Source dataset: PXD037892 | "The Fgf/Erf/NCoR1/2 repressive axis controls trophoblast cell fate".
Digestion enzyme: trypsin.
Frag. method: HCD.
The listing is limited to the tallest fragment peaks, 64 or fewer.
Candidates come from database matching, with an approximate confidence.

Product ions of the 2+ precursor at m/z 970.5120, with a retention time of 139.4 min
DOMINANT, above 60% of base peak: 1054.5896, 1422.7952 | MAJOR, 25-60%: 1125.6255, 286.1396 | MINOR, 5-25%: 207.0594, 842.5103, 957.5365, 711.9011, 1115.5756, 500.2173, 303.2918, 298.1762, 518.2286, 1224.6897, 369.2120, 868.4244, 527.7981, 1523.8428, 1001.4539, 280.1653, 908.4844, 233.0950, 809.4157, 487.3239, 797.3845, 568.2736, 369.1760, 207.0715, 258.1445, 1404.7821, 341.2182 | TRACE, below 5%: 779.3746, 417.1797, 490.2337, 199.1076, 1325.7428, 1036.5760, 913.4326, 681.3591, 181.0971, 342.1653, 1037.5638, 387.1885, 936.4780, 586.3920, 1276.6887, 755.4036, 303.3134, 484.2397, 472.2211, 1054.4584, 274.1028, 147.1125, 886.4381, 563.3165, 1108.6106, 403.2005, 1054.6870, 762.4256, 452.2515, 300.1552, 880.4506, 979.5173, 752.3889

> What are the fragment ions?
147.1125 y1, 487.3239 y4, 586.3920 y5, 842.5103 y8, 957.5365 y9, 1054.5896 y10, 527.7981 y10^2, 1125.6255 y11, 563.3165 y11^2, 1224.6897 y12, 1325.7428 y13, 1422.7952 y14, 711.9011 y14^2, 1523.8428 y15, 762.4256 y15^2, 286.1396 b3, 417.1797 b4, 518.2286 b5, 886.4381 b9, 1037.5638 y10-17, 1404.7821 y14-18, 500.2173 b5-18, 797.3845 b8-18, 868.4244 b9-18, 258.1445 a3, 490.2337 a5, 181.0971 int TP-18, 199.1076 int TP, 233.0950 int MT, 280.1653 int PTV-18, 298.1762 int PTV, 300.1552 int TPT, 341.2182 int QVL, 369.2120 int PTVA, 403.2005 int GLMT, 568.2736 int PN(deam)GAQV

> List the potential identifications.
* DGLMTPTVAPN(deam)GAQVLQVK	secure

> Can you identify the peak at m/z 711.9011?
The ion y14^2 gives the peak at m/z 711.9011; it corresponds to the last 14 residues (PTVAPNGAQVLQVK), charge 2+.